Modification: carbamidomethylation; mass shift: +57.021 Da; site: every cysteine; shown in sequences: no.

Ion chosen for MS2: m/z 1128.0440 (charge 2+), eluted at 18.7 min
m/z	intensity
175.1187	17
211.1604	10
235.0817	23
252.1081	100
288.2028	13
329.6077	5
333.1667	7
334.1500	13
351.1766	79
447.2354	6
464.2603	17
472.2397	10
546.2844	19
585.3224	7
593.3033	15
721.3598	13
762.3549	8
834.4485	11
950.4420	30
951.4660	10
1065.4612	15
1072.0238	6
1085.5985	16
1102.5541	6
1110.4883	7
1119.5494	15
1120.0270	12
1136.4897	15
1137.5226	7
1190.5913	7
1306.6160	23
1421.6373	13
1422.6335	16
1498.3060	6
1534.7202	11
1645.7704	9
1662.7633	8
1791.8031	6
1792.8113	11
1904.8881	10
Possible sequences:
1. NHVLEQLDK[Acetyl]ADSTTDEEIR: firm, 99%
Formula: C93H151N27O38
Theoretical neutral mass: 2254.0713 Da
Bonds covered: 14 of 18
Taxon: Streptomyces coelicolor
Annotated peaks: {"175.12": "y(1)", "235.08": "b(2)-NH3", "252.11": "b(2)", "288.20": "y(2)", "333.17": "b(3)-H2O", "334.15": "b(3)-NH3", "351.18": "b(3)", "447.24": "b(4)-NH3", "464.26": "b(4)", "546.28": "y(4)", "593.30": "b(5)", "721.36": "b(6)", "762.35": "y(6)", "834.45": "b(7)", "950.44": "y(8)", "1065.46": "y(9)", "1102.55": "b(9)-NH3", "1136.49": "y(10)", "1306.62": "y(11)", "1421.64": "y(12)", "1422.63": "y(12) isotope", "1534.72": "y(13)", "1645.77": "y(14)-NH3", "1662.76": "y(14)", "1791.80": "y(15)", "1792.81": "y(15) isotope", "1904.89": "y(16)"}

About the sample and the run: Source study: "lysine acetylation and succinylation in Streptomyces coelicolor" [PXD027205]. Sample origin: Streptomyces coelicolor. Sample details: strain: M145; material: mycelium cells; medium: TSB with 50 mM glucose; time: log phase, 2 days. Peptides were generated by digestion with trypsin. The measurements used Q Exactive HF-X as the mass spectrometer and HCD for fragmentation.